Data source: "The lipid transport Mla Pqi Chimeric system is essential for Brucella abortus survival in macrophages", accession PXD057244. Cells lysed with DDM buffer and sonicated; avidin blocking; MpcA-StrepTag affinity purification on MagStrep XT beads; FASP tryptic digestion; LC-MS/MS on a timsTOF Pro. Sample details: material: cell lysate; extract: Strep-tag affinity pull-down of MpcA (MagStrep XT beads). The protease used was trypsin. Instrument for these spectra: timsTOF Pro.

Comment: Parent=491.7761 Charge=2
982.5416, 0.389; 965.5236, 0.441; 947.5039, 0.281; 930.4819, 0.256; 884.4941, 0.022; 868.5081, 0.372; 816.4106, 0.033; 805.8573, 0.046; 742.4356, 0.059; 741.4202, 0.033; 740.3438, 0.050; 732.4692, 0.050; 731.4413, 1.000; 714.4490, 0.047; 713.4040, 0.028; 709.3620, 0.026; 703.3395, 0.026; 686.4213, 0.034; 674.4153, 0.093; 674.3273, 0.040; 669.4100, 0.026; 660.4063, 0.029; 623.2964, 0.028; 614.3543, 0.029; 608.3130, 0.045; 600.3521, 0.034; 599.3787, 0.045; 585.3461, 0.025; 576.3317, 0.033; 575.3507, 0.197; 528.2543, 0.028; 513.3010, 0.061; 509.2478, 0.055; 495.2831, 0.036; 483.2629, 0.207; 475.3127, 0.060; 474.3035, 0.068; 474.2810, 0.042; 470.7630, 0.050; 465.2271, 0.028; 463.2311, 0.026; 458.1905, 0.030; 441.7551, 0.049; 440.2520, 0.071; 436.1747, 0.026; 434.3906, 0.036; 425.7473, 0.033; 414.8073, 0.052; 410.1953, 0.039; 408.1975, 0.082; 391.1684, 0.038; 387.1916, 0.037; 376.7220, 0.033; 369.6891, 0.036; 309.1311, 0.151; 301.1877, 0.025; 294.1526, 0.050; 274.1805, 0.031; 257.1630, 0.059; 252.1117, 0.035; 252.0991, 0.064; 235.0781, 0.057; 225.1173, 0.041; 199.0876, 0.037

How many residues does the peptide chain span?
Residues: 9.

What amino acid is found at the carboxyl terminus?
Arginine, written R.

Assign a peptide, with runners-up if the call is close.
* NHGVTVTVR (very strong, 99%)

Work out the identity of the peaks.
b2-NH3 at 235.0781, b2 at 252.1117, y2-NH3 at 257.1630, b3 at 309.1311, b4-NH3 at 391.1684, b4 at 408.1975, y8-H2O 2+ at 425.7473, y4 at 474.3035, parent-NH3 2+ at 483.2629, b5 at 509.2478, y5 at 575.3507, b6 at 608.3130, y6 at 674.4153, b7 at 709.3620, y7 at 731.4413, y8 at 868.5081, parent at 982.5416